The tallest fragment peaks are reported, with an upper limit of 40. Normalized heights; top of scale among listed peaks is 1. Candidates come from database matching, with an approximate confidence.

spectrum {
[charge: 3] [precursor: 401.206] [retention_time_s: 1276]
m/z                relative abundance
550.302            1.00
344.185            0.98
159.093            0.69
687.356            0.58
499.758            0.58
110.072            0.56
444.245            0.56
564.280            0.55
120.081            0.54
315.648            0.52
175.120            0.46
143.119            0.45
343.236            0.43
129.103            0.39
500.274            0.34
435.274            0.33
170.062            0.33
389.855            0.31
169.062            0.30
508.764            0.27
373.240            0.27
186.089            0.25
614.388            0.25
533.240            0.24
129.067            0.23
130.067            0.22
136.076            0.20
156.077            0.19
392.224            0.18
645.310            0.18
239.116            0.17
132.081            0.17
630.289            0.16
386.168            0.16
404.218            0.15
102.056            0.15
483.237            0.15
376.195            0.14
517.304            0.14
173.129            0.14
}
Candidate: GQESLHDFIR - very high
Molecular formula: C52H80N16O17
Calculated monoisotopic mass: 1200.5887 Da
Bonds covered: 6 of 9
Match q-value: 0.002
Peptide ends: one end was not made by the enzyme
Fragment ions: 102.056 (imm. E); 110.072 (imm. H); 120.081 (imm. F); 169.062 (b2-NH3); 175.120 (y1); 186.089 (b2); 344.185 (y5++); 435.274 (y3); 444.245 (y7++); 499.758 (y8-H2O++); 508.764 (y8++); 550.302 (y4); 564.280 (y9-NH3++); 687.356 (y5)

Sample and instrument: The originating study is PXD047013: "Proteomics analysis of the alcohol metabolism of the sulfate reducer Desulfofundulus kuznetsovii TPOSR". Organism(s): Desulfofundulus sp. TPOSR. Digestion: trypsin. MS/MS on Orbitrap Exploris 480, fragmentation by HCD.